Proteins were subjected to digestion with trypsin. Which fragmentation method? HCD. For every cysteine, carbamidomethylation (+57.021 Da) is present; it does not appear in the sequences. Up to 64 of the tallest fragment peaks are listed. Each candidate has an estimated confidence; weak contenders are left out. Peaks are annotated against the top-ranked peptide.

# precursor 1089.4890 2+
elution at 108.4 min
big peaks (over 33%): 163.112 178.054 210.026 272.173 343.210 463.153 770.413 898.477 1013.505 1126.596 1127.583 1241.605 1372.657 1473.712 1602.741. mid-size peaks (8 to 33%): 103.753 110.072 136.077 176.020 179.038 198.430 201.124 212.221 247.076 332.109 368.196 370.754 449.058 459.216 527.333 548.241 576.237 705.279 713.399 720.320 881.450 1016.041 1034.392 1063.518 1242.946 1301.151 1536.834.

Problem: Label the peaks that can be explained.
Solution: y2 272.173, y3 343.210, y5 527.333, y7 713.399, y8 770.413, y9 898.477, y10 1013.505, y11 1126.596, y12 1241.605, y13 1372.657, y14 1473.712, y15 1602.741, b2 247.076, b4 463.153, b5 576.237, b6 705.279, y9-NH3 881.450, b9-H2O 1034.392, a5 548.241, int. DTD 332.109

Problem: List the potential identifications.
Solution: MDTDLETMDLDQGGEALAPR (99%)

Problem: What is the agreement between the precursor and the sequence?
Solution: Error +0.8 ppm vs. calculated m/z 1089.4881.

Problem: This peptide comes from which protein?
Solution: U5 small nuclear ribonucleoprotein 200 kDa helicase (SNRNP200, O75643), residues 387 to 406.

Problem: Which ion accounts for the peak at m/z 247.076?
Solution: The ion b2 gives the peak at m/z 247.076; it corresponds to the first 2 residues (MD), charge 1+.

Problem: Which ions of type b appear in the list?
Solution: b2, b4, b5 and b6.